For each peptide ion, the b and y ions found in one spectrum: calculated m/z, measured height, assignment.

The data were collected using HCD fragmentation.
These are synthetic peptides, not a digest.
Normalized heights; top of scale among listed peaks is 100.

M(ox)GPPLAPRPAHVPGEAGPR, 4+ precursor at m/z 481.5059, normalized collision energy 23
```
342.18 / 100 y7^2
571.30 / 48 b11^2
573.65 / 42 y17^3
683.35 / 40 y7
620.83 / 29 b12^2
541.30 / 27 y16^3
592.66 / 15 y18^3
414.23 / 12 b12^3
381.20 / 11 b11^3
205.06 / 8 b2
586.29 / 7 y6
391.71 / 6 y8^2
529.27 / 3 y5
811.45 / 3 y16^2
400.23 / 3 y4
460.24 / 3 y9^2
583.29 / 2 b6
508.95 / 2 y15^3
670.86 / 2 y13^2
471.26 / 2 y14^3
532.28 / 2 b16^3
544.29 / 2 y11^2
502.77 / 2 b10^2
447.58 / 1 y13^3
512.25 / 1 b5
302.12 / 1 b3
551.28 / 1 b17^3
508.60 / 1 b15^3
```

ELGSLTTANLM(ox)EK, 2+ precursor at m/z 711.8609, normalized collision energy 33
```
923.45 / 100 y8
822.40 / 64 y7
721.35 / 40 y6
1180.59 / 38 y11
423.19 / 32 y3
650.32 / 30 y5
243.13 / 26 b2
1036.53 / 25 y9
536.27 / 18 y4
387.19 / 15 b4
1123.57 / 10 y10
276.16 / 9 y2
300.16 / 7 b3
147.11 / 6 y1
500.27 / 3 b5
462.23 / 1 y8^2
601.32 / 1 b6
411.70 / 1 y7^2
518.77 / 1 y9^2
```

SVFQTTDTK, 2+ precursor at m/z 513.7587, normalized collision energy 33
```
840.41 / 100 y7
565.28 / 87 y5
248.16 / 58 y2
187.11 / 49 b2
693.34 / 33 y6
464.24 / 23 y4
147.11 / 18 y1
363.19 / 16 y3
420.71 / 4 y7^2
334.18 / 4 b3
939.48 / 1 y8
347.17 / 1 y6^2
```

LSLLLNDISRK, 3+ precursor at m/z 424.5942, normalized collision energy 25
```
579.85 / 100 y10^2
536.33 / 67 y9^2
479.79 / 44 y8^2
423.25 / 29 y7^2
201.12 / 28 b2
732.40 / 23 y6
845.48 / 17 y7
314.21 / 13 b3
390.25 / 10 y3
618.36 / 9 y5
503.33 / 8 y4
366.70 / 7 y6^2
958.57 / 5 y8
427.29 / 4 b4
252.17 / 3 y4^2
147.11 / 2 y1
303.21 / 1 y2
309.68 / 1 y5^2
769.45 / 1 b7
540.38 / 1 b5
654.42 / 1 b6
563.33 / 1 b10^2
```

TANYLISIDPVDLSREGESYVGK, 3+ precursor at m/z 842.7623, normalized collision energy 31
```
768.39 / 100 y14^2
925.96 / 58 y17^2
982.50 / 43 y18^2
287.14 / 39 b3
204.13 / 35 y2
450.20 / 23 b4
825.90 / 22 y15^2
1039.04 / 20 y19^2
1535.77 / 18 y14
173.09 / 18 b2
303.20 / 15 y3
882.44 / 15 y16^2
563.28 / 14 b5
1224.62 / 10 y11
553.30 / 8 y5
147.11 / 8 y1
277.15 / 8 y5^2
1650.80 / 7 y15
1339.65 / 6 y12
1111.54 / 6 y10
1120.58 / 4 y20^2
466.27 / 4 y4
612.81 / 4 y11^2
670.33 / 4 y12^2
1112.54 / 3 b20^2
739.36 / 3 y7
1438.72 / 3 y13
676.37 / 3 b6
1177.60 / 2 y21^2
1024.51 / 2 y9
1850.91 / 2 y17
868.40 / 1 y8
1763.88 / 1 y16
987.49 / 1 b18^2
```

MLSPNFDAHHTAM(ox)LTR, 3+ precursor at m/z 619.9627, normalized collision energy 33
```
807.38 / 100 y14^2
763.86 / 85 y13^2
245.13 / 52 b2
175.12 / 42 y1
715.34 / 36 y12^2
332.16 / 27 b3
658.31 / 27 y11^2
845.43 / 23 y7
708.37 / 22 y6
982.49 / 13 y8
863.92 / 9 y15^2
607.32 / 9 y5
527.27 / 9 y9^2
584.78 / 8 y10^2
1168.55 / 7 y10
536.29 / 6 y4
1053.53 / 6 y9
423.22 / 6 y7^2
```

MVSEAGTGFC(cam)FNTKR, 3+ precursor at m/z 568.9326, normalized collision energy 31
```
737.84 / 100 y13^2
629.80 / 52 y11^2
594.28 / 37 y10^2
1029.49 / 33 y8
231.12 / 32 b2
825.40 / 28 y6
175.12 / 16 y1
787.38 / 16 y14^2
1187.56 / 15 y10
565.77 / 15 y9^2
972.47 / 14 y7
665.37 / 14 y5
694.32 / 13 y12^2
515.25 / 13 y8^2
1258.60 / 11 y11
518.30 / 7 y4
318.15 / 7 b3
1130.54 / 7 y9
486.74 / 5 y7^2
413.21 / 3 y6^2
404.26 / 3 y3
303.21 / 2 y2
```

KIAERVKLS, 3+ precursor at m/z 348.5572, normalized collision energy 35
```
106.05 / 100 y1
697.44 / 98 b6
349.22 / 68 b6^2
401.74 / 62 y7^2
802.48 / 53 y7
458.28 / 47 y8^2
219.13 / 40 y2
731.44 / 20 y6
347.23 / 8 y3
242.19 / 7 b2
602.40 / 7 y5
413.27 / 6 b7^2
299.69 / 4 b5^2
301.70 / 4 y5^2
825.53 / 3 b7
446.30 / 3 y4
366.22 / 3 y6^2
469.81 / 2 b8^2
```

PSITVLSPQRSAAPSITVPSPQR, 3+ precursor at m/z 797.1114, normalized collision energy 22
```
584.32 / 100 y5
946.52 / 87 y18^2
889.98 / 74 y17^2
541.30 / 62 y10^2
846.46 / 55 y16^2
654.87 / 53 b13^2
1046.58 / 37 y20^2
1081.60 / 37 y10
784.43 / 35 y7
498.29 / 31 b5
1308.73 / 29 b13
996.06 / 21 y19^2
903.51 / 20 b18^2
611.38 / 20 b6
399.22 / 19 b4
853.98 / 17 b17^2
298.18 / 16 b3
683.38 / 16 y6
803.45 / 15 b16^2
185.09 / 15 b2
746.91 / 14 b15^2
1103.12 / 13 y21^2
698.41 / 12 b7
619.35 / 12 b12^2
576.82 / 11 y11^2
655.86 / 10 y13^2
897.52 / 9 y8
1146.64 / 8 y22^2
400.23 / 7 y3
703.39 / 6 b14^2
1152.64 / 6 y11
984.55 / 6 y9
1310.71 / 6 y13
1237.69 / 5 b12
795.46 / 5 b8
540.31 / 5 b10^2
292.66 / 4 y5^2
449.26 / 4 y8^2
583.83 / 3 b11^2
733.91 / 3 y14^2
175.12 / 2 y1
487.26 / 1 y4
342.20 / 1 y6^2
```

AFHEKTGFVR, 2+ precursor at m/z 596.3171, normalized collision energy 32
```
487.26 / 100 y8^2
836.46 / 57 y7
707.42 / 54 y6
579.32 / 34 y5
356.17 / 33 b3
175.12 / 24 y1
560.80 / 18 y9^2
478.28 / 14 y4
973.52 / 14 y8
485.21 / 14 b4
1017.52 / 4 b9
613.31 / 4 b5
918.45 / 3 b8
219.11 / 2 b2
274.19 / 2 y2
```

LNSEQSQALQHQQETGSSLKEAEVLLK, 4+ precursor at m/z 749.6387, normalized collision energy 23
```
923.47 / 100 y25^3
228.13 / 38 b2
808.76 / 37 y22^3
851.45 / 32 y23^3
961.49 / 19 y26^3
737.07 / 14 y20^3
894.46 / 14 y24^3
713.39 / 8 y19^3
779.75 / 7 y21^3
949.00 / 7 y17^2
315.17 / 6 b3
633.01 / 6 y17^3
147.11 / 4 y1
880.48 / 4 y16^2
801.47 / 4 y7
260.20 / 3 y2
1013.03 / 3 y18^2
572.27 / 3 b5
1069.58 / 3 y19^2
816.45 / 3 y15^2
1105.09 / 3 y20^2
1212.64 / 3 y22^2
929.57 / 2 y8
687.90 / 2 y13^2
950.48 / 2 b26^3
732.36 / 2 b20^3
787.36 / 2 b7
1169.12 / 2 y21^2
746.86 / 2 b13^2
858.40 / 1 b8
672.43 / 1 y6
1312.13 / 1 b24^2
675.69 / 1 y18^3
```

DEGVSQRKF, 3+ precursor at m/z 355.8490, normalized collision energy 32
```
665.37 / 100 y5
333.19 / 52 y5^2
166.09 / 29 y1
294.18 / 13 y2
411.24 / 13 y7^2
245.08 / 13 b2
578.34 / 12 y4
450.28 / 9 y3
382.72 / 7 y6^2
```

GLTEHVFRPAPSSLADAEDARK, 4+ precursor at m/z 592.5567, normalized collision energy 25
```
733.04 / 100 y20^3
839.93 / 63 b16^2
690.36 / 59 b13^2
656.34 / 57 y18^3
345.18 / 54 y6^2
746.90 / 46 b14^2
804.38 / 41 y7
699.36 / 37 y19^3
714.36 / 37 y14^2
618.32 / 32 y5
171.11 / 30 b2
875.42 / 23 y8
875.45 / 23 b17^2
489.28 / 22 y4
438.21 / 21 y8^2
630.31 / 21 y12^2
402.70 / 21 y7^2
147.11 / 21 y1
374.25 / 18 y3
610.65 / 17 y17^3
538.26 / 14 b5
560.29 / 13 b16^3
689.36 / 13 y6
470.75 / 13 b8^2
309.66 / 13 y5^2
187.63 / 11 y3^2
272.16 / 9 b3
```

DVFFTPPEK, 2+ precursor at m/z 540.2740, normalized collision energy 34
```
470.26 / 100 y4
571.31 / 39 y5
865.45 / 37 y7
718.38 / 21 y6
215.10 / 18 b2
373.21 / 16 y3
147.11 / 10 y1
276.16 / 5 y2
362.17 / 5 b3
```